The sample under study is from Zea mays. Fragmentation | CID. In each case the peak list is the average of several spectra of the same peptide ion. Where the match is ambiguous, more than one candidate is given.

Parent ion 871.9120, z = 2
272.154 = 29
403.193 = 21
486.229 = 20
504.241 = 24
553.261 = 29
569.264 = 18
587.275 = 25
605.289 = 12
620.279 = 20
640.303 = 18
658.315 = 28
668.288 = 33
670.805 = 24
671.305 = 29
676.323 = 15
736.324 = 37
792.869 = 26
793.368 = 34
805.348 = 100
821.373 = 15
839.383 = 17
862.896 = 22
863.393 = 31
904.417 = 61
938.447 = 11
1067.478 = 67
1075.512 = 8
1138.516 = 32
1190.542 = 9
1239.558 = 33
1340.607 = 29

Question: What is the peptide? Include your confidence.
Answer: SALMTTAYVHDNTYR - 0.99

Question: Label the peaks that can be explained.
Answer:
272.154 → b3
403.193 → b4
486.229 → b5-H2O
504.241 → b5
553.261 → y4
587.275 → b6-H2O
605.289 → b6
620.279 → y10++
658.315 → b7-H2O
668.288 → y5
670.805 → y11++
671.305 → y11++ iso1
676.323 → b7
736.324 → y12++
792.869 → y13++
793.368 → y13++ iso1
805.348 → y6
821.373 → b8-H2O
839.383 → b8
862.896 → p-H2O++
863.393 → p-NH3++
904.417 → y7
938.447 → b9
1067.478 → y8
1075.512 → b10
1138.516 → y9
1190.542 → b11
1239.558 → y10
1340.607 → y11

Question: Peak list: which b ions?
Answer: b3, b4, b5, b6, b7, b8, b9, b10 and b11.

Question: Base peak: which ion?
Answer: For m/z 805.348, the assignment is y6: the last 6 residues (HDNTYR), charge 1+.

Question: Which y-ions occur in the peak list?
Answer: y4, y5, y6, y7, y8, y9, y10, y11, y12 and y13.

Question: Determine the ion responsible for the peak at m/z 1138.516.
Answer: Identity of m/z 1138.516: y9 - the last 9 residues (AYVHDNTYR), charge 1+.